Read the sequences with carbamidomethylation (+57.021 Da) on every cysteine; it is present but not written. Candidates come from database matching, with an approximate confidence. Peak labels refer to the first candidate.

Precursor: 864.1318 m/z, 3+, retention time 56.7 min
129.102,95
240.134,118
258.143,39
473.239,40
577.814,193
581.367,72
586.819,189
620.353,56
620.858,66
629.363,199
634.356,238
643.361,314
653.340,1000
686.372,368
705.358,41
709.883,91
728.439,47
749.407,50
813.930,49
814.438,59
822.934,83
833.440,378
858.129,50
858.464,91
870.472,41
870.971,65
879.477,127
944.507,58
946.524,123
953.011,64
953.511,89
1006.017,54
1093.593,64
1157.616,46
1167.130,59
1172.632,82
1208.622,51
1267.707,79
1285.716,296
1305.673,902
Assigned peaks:
686.372,y6
833.440,y7
946.524,y8
1093.593,y9
1208.622,y10
1305.673,y11
653.340,y11^2+
709.883,y12^2+
1167.130,y20^2+
258.143,b2
581.367,b5
728.439,b6
1172.632,b10
586.819,b10^2+
1285.716,b11
643.361,b11^2+
749.407,b13^2+
822.934,b14^2+
879.477,b15^2+
953.011,b16^2+
129.102,y1-18
240.134,b2-18
577.814,b10-18^2+
1267.707,b11-18
634.356,b11-18^2+
813.930,b14-18^2+
870.472,b15-18^2+
870.971,b15-17^2+
944.507,b16-17^2+
858.129,p-18^3+
858.464,p-17^3+
473.239,LPDF internal
814.438,b14-18^2+ isotope
953.511,b16^2+ isotope
Match: EKPIIFSQQTLPDFLFPEEALK, probable, 90%
Calculated monoisotopic mass: 2589.3730 Da; Order not shown by the fragments: E1-K2, P3-I5, S7-T10, P17-K22

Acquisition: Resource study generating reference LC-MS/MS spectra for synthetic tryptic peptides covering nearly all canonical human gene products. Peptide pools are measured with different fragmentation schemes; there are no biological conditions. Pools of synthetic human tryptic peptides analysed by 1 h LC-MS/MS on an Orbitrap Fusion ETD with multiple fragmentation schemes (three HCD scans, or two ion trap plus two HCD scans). Experimental condition: run type: standard. Fragmentation type: HCD. Source: synthetic peptides.